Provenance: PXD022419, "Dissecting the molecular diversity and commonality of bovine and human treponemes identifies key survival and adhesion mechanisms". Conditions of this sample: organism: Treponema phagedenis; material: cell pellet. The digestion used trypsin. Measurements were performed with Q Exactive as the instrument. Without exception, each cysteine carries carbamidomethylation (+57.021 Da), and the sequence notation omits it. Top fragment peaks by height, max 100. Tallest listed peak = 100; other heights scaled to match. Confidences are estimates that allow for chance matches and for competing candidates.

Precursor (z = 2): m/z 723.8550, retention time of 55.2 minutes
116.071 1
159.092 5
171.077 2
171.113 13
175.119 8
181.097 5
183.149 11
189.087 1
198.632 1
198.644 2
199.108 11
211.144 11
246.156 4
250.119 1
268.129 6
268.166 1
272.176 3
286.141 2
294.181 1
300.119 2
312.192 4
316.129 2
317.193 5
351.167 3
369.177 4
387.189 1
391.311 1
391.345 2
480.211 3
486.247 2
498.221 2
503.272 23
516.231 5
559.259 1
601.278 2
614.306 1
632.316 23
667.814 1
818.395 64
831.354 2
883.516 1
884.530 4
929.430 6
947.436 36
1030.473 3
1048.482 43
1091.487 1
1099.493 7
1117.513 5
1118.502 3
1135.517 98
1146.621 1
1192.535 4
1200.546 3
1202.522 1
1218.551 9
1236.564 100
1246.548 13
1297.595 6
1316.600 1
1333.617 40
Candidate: LPTSTEWEWAAR (0.99)
Elemental formula: C66H95N17O20
Monoisotopic mass: 1445.6939 Da
Error: +1.0 ppm
Bonds covered: 11 of 11
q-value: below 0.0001
Protein match: Sulfatase-modifying factor enzyme-like domain-containing protein (TPHV1_80003, A0A0B7H1Y9)
Neutral mass: 1445.695 Da
Assignments: 175.119 y1 | 246.156 y2 | 317.193 y3 | 503.272 y4 | 632.316 y5 | 818.395 y6 | 947.436 y7 | 1048.482 y8 | 1135.517 y9 | 1236.564 y10 | 1333.617 y11 | 211.144 b2 | 312.192 b3 | 486.247 y4-NH3 | 614.306 y5-H2O | 929.430 y7-H2O | 1030.473 y8-H2O | 516.231 y8-NH3(2+) | 1117.513 y9-H2O | 559.259 y9-H2O(2+) | 1218.551 y10-H2O | 1316.600 y11-NH3 | 294.181 b3-H2O | 183.149 a2 | 171.077 internal TS-H2O | 171.113 internal PT-CO | 181.097 internal PT-H2O | 189.087 internal TS | 199.108 internal PT | 268.129 internal PTS-H2O | 286.141 internal PTS | 316.129 internal EW | 387.189 internal PTST | 159.092 immonium W